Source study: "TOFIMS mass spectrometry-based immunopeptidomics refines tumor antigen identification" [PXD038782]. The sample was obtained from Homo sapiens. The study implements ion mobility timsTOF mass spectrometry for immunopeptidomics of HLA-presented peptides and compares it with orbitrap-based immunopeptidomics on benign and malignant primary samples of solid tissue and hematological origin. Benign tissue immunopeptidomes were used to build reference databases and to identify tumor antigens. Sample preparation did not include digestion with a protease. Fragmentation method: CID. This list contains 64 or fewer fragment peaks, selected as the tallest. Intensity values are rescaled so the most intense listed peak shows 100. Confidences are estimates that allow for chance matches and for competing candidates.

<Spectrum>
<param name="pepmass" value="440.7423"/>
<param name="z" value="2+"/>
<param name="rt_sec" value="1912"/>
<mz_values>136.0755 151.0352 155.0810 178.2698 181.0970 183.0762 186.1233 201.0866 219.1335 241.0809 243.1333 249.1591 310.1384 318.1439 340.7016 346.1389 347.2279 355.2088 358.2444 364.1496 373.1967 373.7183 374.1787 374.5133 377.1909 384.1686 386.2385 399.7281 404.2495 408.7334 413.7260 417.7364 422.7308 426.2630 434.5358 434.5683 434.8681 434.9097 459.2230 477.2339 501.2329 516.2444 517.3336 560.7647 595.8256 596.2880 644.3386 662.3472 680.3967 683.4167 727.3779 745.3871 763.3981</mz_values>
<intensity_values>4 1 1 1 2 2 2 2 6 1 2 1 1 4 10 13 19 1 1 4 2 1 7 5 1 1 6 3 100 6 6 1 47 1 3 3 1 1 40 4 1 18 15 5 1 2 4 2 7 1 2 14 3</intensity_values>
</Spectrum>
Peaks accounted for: 219.1335 (y2+ +TV), 347.2279 (y3+ +K), 404.2495 (y4+ +G), 517.3336 (y5+ +L), 680.3967 (y6+ +Y), 340.7016 (y6++), 201.0866 (b2+ +EA), 364.1496 (b3+ +Y), 477.2339 (b4+ +L), 662.3472 (b6+ +GK), 763.3981 (b7+ +T), 386.2385 (y4-H2O+), 183.0762 (b2-H2O+), 346.1389 (b3-H2O+), 459.2230 (b4-H2O+), 516.2444 (b5-H2O+), 644.3386 (b6-H2O+), 745.3871 (b7-H2O+), 373.1967 (b7-H2O++), 186.1233 (GK internal), 136.0755 (immonium Y)
Putative peptide: EAYLGKTV
Posterior probability: 0.99
Other contenders: none found
Chemical formula: C40H65N9O13 | Calculated mass: 879.4702 Da | Matched intensity: 70% | Bonds covered: 6 of 7 | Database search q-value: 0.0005 | Species: Homo sapiens | Order taken from the database: E1-A2